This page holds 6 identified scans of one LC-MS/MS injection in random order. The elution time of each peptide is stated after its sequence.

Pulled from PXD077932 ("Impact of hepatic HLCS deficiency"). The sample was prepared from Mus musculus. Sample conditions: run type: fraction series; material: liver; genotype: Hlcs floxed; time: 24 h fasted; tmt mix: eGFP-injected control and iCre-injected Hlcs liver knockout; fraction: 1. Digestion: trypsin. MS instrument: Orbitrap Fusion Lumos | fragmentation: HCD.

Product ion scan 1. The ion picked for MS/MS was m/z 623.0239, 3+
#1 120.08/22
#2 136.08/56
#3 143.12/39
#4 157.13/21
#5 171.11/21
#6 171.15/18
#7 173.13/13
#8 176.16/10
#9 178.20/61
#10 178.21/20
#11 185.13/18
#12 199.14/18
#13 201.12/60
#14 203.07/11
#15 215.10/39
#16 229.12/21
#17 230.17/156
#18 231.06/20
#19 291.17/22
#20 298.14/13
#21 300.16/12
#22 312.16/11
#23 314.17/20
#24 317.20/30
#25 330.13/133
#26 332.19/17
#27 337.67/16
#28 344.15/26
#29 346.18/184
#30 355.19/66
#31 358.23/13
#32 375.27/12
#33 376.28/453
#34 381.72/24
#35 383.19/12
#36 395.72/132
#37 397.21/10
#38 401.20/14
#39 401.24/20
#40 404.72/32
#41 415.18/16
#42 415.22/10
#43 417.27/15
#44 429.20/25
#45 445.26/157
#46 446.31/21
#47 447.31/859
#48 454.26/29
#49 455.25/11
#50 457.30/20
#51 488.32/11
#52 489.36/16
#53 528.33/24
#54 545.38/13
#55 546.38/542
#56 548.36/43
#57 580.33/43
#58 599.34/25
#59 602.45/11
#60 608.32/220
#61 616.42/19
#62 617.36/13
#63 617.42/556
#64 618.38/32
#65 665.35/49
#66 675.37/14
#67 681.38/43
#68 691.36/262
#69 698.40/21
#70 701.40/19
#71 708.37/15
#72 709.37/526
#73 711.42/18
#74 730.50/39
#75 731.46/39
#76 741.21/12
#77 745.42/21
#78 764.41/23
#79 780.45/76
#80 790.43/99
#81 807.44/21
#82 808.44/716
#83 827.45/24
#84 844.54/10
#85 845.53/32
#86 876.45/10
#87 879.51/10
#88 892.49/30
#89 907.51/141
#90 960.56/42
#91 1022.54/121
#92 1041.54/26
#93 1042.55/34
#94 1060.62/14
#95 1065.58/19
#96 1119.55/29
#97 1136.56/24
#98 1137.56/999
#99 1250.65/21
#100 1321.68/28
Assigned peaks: 1137.56 [b8], 447.31 [y2], 808.44 [b5], 617.42 [y4], 546.38 [y3], 709.37 [b4], 376.28 [y1], 691.36 [b4-18], 608.32 [b3], 445.26 [b2], 230.17 [intact tag], 907.51 [b6], 330.13 [int. VDD], 1022.54 [b7], 790.43 [b5-18], 780.45 [a5], 201.12 [int. TV], 136.08 [immonium Y], 580.33 [a3], 681.38 [a4], 960.56 [y7], 143.12 [int. AV-28], 215.10 [int. VD], 730.50 [y5], 845.53 [y6], 317.20 [b1], 1119.55 [b8-18], 1321.68 [b10], 344.15 [int. DDI], 429.20 [int. VVDD], 1250.65 [b9], 157.13 [int. IA-28], 171.11 [int. AV], 229.12 [int. DI], 314.17 [int. VVD], 231.06 [int. DD], 199.14 [int. VV], 171.15 [int. VV-28], 185.13 [int. IA], 415.18 [int. DDIA], 417.27 [a2], 173.13 [int. TV-28], 300.16 [int. DIA], 203.07 [int. DD-28], 415.22 [int. TVVD], 879.51 [a6]
Proposed peptide: [+229.1629]-SQYTVVDDIAVAK[+229.1629]
Posterior probability: 99%
tR = 44.9 min

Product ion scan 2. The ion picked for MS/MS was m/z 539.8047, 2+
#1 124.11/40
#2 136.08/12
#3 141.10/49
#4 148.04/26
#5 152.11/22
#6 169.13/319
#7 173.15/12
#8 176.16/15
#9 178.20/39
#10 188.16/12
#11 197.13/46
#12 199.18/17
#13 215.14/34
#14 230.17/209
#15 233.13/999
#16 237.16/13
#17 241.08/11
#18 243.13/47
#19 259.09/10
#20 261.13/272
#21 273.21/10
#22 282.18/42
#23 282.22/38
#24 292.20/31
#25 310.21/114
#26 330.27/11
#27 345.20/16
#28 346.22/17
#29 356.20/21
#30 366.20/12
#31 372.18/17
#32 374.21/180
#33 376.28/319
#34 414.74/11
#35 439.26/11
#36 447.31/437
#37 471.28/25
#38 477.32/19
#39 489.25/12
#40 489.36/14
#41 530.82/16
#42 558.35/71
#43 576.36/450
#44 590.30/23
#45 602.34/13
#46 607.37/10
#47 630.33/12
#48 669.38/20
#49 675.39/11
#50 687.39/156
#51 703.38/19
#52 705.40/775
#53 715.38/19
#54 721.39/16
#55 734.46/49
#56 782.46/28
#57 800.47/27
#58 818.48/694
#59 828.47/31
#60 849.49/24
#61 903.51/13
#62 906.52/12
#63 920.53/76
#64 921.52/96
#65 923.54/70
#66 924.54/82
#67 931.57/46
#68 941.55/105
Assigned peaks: 233.13 [a2], 705.40 [y4], 818.48 [y5], 576.36 [y3], 447.31 [y2], 376.28 [y1], 261.13 [b2], 230.17 [intact tag], 374.21 [b3], 687.39 [y4-18], 310.21 [b3-64], 558.35 [y3-18], 243.13 [int. IE], 197.13 [b2-64], 931.57 [y6], 215.14 [int. IE-28], 800.47 [y5-18], 356.20 [b3-18], 346.22 [a3], 372.18 [int. IEE], 241.08 [int. EE-18], 439.26 [b4-64], 259.09 [int. EE]
Proposed peptide: M[+15.9949]IIEEAK[+229.1629]
Posterior probability: 99%
tR = 11.3 min

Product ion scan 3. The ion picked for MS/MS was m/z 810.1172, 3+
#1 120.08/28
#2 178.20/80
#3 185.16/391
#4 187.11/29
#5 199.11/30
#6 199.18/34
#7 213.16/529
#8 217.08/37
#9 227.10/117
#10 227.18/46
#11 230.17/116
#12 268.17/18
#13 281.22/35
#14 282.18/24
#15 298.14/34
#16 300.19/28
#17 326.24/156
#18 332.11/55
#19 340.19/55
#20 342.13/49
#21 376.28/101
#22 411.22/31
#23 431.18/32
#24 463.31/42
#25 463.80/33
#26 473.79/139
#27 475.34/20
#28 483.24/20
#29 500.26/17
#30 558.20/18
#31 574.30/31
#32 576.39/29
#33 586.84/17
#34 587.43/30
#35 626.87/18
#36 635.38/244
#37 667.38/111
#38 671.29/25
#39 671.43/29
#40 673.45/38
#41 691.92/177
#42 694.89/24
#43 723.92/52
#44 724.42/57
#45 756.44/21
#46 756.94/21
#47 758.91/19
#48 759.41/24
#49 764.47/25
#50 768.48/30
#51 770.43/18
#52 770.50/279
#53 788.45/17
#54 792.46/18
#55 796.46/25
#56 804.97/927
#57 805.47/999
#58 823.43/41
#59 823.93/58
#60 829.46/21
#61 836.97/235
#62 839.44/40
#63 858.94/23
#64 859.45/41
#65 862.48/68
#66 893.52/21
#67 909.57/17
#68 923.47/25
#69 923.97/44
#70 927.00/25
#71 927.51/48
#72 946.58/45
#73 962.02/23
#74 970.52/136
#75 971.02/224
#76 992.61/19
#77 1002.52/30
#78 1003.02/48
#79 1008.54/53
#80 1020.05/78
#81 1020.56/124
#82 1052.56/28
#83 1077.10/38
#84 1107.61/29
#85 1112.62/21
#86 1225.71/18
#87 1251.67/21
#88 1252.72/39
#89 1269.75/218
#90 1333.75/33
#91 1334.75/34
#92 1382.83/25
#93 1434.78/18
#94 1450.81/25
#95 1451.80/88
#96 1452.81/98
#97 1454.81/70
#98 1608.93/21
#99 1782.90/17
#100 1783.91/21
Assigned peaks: 805.47 [y12-64^2+ isotope], 804.97 [y12-64^2+], 213.16 [b2], 185.16 [a2], 770.50 [y5], 635.38 [y9-64^2+], 836.97 [y12^2+], 971.02 [y15-64^2+ isotope], 1269.75 [y9-64], 691.92 [y10-64^2+], 326.24 [b3], 970.52 [y15-64^2+], 230.17 [intact tag], 667.38 [y9^2+], 376.28 [y1], 724.42 [y10^2+ isotope], 340.19 [int. PEL], 332.11 [int. SED], 723.92 [y10^2+], 342.13 [int. EDP], 1003.02 [y15^2+ isotope], 463.31 [y2], 673.45 [y4], 1334.75 [y9 isotope], 1333.75 [y9], 463.80 [y6^2+], 431.18 [int. VSED], 1002.52 [y15^2+], 576.39 [y3], 300.19 [int. IVS], 1382.83 [y10-64], 282.18 [int. IVS-18], 756.94 [y11-64^2+ isotope], 756.44 [y11-64^2+], 1608.93 [y12-64], 909.57 [y6-17], 788.45 [y11^2+]
Proposed peptide: VLIVSEDPELPYM[+15.9949]RPPLSK[+229.1629]
Posterior probability: 95%
tR = 46.3 min

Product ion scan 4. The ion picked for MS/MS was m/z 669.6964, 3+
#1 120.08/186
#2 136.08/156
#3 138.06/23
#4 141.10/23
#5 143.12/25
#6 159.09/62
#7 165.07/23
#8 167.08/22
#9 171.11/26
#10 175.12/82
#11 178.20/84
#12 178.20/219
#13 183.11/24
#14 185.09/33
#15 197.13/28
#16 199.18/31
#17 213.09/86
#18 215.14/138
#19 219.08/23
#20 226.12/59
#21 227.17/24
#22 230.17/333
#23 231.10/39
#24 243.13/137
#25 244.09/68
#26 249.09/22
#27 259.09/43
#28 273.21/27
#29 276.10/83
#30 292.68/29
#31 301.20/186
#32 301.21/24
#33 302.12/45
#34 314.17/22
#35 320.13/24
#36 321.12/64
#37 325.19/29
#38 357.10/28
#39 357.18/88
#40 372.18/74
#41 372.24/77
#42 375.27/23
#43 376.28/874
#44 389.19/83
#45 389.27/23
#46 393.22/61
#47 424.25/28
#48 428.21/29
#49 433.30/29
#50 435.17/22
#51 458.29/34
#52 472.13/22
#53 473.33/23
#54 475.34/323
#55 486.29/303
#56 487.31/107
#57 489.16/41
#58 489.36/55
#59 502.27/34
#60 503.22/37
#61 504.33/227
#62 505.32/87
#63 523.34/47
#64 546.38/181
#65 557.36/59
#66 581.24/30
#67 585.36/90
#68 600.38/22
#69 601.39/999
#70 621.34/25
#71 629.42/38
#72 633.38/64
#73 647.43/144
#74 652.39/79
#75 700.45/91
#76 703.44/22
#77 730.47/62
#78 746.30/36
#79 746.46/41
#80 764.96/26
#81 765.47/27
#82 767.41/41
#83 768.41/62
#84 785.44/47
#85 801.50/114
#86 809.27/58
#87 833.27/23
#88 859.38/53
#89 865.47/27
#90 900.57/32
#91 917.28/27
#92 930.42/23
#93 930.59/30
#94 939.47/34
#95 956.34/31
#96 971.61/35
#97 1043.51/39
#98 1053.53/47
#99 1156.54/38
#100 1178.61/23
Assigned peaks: 376.28 [y1], 230.17 [intact tag], 475.34 [y2], 546.38 [y3], 647.43 [y4], 215.14 [a2], 243.13 [b2], 801.50 [y6-64], 357.18 [int. INE], 389.19 [int. AVAM[+15.9949]], 372.18 [b3], 730.47 [y5-64], 859.38 [b7], 302.12 [int. AM[+15.9949]T-18], 1043.51 [b9], 629.42 [y4-18], 503.22 [b4], 971.61 [y8-64], 900.57 [y7-64], 428.21 [int. NELA], 424.25 [y6-18^2+], 320.13 [int. AM[+15.9949]T], 314.17 [int. ELA]
Proposed peptide: LEEMINELAVAM[+15.9949]TAVK[+229.1629]
Posterior probability: 99%
tR = 53.5 min

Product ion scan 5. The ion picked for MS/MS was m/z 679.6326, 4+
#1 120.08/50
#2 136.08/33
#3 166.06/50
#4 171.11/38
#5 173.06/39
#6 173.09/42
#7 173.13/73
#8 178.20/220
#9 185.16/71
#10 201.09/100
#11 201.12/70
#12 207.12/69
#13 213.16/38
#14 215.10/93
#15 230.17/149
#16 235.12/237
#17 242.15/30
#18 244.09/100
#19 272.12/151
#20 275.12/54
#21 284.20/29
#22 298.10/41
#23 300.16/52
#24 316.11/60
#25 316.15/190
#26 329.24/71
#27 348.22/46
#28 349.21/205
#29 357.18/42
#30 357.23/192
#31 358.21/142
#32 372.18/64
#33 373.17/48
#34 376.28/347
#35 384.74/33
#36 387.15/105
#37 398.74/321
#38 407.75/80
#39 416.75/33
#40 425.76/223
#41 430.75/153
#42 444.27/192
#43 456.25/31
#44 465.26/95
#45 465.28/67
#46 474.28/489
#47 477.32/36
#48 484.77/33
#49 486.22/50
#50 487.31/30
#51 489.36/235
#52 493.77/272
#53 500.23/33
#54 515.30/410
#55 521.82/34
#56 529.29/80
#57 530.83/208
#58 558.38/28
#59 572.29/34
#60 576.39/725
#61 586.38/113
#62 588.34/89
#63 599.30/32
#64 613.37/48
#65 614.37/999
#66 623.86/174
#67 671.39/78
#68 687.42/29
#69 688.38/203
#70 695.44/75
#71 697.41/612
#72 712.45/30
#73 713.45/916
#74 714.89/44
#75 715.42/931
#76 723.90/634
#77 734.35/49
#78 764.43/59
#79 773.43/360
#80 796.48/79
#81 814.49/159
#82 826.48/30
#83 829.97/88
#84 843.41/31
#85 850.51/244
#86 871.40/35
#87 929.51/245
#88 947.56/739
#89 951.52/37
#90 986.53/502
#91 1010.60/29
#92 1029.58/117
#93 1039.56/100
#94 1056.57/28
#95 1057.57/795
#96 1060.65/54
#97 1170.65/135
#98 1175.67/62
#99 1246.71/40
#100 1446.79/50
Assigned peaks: 614.37 [b4], 715.42 [b5], 713.45 [y4], 1057.57 [b9], 947.56 [y6], 576.39 [y3], 723.90 [y11^2+], 697.41 [b5-18], 986.53 [b8], 474.28 [y6^2+], 515.30 [b3], 773.43 [y12^2+], 376.28 [y1], 929.51 [b7], 850.51 [y5], 235.12 [int. PH], 489.36 [y2], 425.76 [y5^2+], 530.83 [y7^2+], 688.38 [y10^2+], 357.23 [y4^2+], 444.27 [b2], 316.15 [int. TVD], 623.86 [y9^2+], 814.49 [b6], 272.12 [int. VDG], 230.17 [intact tag], 1170.65 [b10], 1029.58 [a9], 586.38 [a4], 387.15 [int. AEAD], 201.09 [int. AE], 244.09 [int. DGA], 1039.56 [b9-18], 215.10 [int. VD], 588.34 [y8^2+], 829.97 [y13^2+], 796.48 [b6-18], 695.44 [y4-18], 173.13 [int. VT-28], 329.24 [b1], 185.16 [int. LV-28], 201.12 [int. VT], 207.12 [int. PH-28], 465.28 [y6-18^2+], 372.18 [int. PHH], 1175.67 [y8], 316.11 [int. EAD], 764.43 [y12-18^2+], 1060.65 [y7], 275.12 [int. HH], 300.16 [int. VAE], 1446.79 [y11], 373.17 [int. TVDG], 348.22 [y4-18^2+], 714.89 [y11-18^2+], 173.09 [int. AE-28], 357.18 [int. DGAL], 298.10 [int. EAD-18], 1246.71 [y9], 173.06 [int. DG], 171.11 [int. AV], 213.16 [int. LV], 951.52 [y16^2+], 572.29 [int. PHHSL], 521.82 [y7-18^2+], 416.75 [y5-18^2+], 487.31 [a3], 242.15 [int. GAL], 687.42 [a5], 284.20 [int. ALV], 558.38 [y3-18]
Proposed peptide: [+229.1629]-VDAVTVDGALVAEADLPHHSLK[+229.1629]
Posterior probability: 99%
tR = 50.7 min

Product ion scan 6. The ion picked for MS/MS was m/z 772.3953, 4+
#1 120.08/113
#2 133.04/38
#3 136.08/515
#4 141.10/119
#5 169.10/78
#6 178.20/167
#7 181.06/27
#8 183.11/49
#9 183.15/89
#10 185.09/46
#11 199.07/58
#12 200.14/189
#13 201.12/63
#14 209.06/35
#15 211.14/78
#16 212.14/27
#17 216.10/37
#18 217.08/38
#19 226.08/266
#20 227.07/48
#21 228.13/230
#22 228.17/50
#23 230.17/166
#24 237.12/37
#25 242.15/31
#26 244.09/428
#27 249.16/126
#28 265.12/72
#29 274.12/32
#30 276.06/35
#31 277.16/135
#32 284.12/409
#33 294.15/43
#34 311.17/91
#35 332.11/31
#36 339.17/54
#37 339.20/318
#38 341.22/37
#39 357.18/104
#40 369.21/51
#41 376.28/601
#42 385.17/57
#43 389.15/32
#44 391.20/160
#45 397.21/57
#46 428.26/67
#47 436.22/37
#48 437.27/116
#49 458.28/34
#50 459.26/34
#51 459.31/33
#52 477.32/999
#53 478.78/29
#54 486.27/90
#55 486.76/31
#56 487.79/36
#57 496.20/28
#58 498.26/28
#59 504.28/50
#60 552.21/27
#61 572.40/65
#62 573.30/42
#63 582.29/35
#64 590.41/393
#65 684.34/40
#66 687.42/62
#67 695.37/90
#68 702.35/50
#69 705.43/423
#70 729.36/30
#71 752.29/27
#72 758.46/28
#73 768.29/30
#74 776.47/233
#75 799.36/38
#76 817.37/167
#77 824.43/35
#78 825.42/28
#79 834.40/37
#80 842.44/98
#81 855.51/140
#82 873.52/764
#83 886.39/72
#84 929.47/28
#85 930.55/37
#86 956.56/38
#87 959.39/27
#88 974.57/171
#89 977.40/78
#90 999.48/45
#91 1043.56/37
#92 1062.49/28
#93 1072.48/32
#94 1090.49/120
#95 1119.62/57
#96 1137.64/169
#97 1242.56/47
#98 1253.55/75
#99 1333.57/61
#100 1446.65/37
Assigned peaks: 477.32 [y2], 873.52 [y6], 376.28 [y1], 136.08 [immonium Y], 244.09 [b2], 705.43 [y4], 284.12 [int. PAD], 590.41 [y3], 339.20 [int. PLQ], 226.08 [b2-18], 776.47 [y5], 228.13 [int. NI], 200.14 [int. NI-28], 974.57 [y7], 1137.64 [y8], 230.17 [intact tag], 391.20 [int. YLN], 855.51 [y6-18], 277.16 [int. LY], 249.16 [int. LY-28], 141.10 [int. PA-28], 437.27 [y6^2+], 120.08 [immonium F], 357.18 [b3], 842.44 [b7], 695.37 [b6], 486.27 [int. PLQF], 183.15 [int. IP-28], 211.14 [int. IP], 169.10 [int. PA], 265.12 [int. YT], 428.26 [y6-18^2+], 572.40 [y3-18], 687.42 [y4-18], 1333.57 [b11], 199.07 [int. SE-18], 397.21 [int. PADL], 1119.62 [y8-18], 385.17 [int. TPAD], 339.17 [b3-18], 702.35 [int. PLQFSE], 504.28 [int. LYLN], 227.07 [b2-17], 573.30 [int. PLQFS], 133.04 [immonium C(cam)], 217.08 [int. SE], 956.56 [y7-18], 237.12 [int. YT-28], 216.10 [a2], 436.22 [b4-18], 1446.65 [b12], 341.22 [int. LNI], 487.79 [y7^2+], 824.43 [b7-18], 276.06 [int. DC[+57.0215]], 459.31 [y2-18], 274.12 [int. C[+57.0215]L], 389.15 [int. DC[+57.0215]L], 242.15 [int. LQ], 332.11 [int. SED], 478.78 [y7-18^2+], 825.42 [b7-17], 758.46 [y5-18], 929.47 [b8], 498.26 [int. PADLT], 552.21 [int. DC[+57.0215]LY]
Proposed peptide: ENIPLQFSEDC[+57.0215]LYLNIYTPADLTK[+229.1629]
Posterior probability: 99%
tR = 64.5 min